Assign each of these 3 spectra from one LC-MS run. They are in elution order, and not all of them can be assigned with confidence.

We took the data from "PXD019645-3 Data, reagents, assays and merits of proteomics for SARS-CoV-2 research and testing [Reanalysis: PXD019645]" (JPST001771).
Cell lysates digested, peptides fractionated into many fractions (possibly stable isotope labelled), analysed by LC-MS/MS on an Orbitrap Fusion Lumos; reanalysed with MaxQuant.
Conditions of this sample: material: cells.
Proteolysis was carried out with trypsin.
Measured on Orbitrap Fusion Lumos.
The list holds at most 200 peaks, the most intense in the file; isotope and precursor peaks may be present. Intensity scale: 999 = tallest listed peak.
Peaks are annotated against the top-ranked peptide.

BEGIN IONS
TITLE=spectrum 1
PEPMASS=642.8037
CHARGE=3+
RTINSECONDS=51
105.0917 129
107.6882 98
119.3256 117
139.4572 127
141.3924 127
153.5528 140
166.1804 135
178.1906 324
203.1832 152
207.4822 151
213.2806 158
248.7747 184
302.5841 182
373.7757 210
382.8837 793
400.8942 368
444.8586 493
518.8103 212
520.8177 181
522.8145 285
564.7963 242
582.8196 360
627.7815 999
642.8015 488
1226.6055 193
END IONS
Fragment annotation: nothing assigned
Rank 1: no confident match
Precursor neutral mass: 1925.389 Da

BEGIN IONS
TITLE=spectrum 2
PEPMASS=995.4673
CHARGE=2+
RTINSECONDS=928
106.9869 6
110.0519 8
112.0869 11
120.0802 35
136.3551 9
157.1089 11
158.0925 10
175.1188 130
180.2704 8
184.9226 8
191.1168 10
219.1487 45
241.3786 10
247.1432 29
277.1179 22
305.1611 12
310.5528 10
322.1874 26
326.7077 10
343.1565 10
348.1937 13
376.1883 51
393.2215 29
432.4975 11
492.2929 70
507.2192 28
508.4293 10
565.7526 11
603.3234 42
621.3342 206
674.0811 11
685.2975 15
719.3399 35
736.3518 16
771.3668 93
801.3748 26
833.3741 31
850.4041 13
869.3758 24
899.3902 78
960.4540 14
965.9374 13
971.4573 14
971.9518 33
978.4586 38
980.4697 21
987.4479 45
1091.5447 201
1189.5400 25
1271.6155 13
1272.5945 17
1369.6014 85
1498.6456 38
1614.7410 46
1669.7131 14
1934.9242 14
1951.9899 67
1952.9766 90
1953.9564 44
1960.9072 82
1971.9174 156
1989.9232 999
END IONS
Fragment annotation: nothing assigned
Rank 1: no reliable match
Precursor neutral mass: 1988.920 Da

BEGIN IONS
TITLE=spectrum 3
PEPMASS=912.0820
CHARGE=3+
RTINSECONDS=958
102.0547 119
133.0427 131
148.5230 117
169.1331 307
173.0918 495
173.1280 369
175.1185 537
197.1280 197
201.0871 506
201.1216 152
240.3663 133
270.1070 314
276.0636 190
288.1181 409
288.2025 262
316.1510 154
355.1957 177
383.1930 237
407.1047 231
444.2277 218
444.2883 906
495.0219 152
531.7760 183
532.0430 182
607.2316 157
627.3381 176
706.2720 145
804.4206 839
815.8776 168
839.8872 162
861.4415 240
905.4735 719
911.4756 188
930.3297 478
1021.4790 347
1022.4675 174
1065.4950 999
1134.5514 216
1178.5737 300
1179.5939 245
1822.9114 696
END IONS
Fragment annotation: nothing assigned
Rank 1: no reliable match
Precursor neutral mass: 2733.224 Da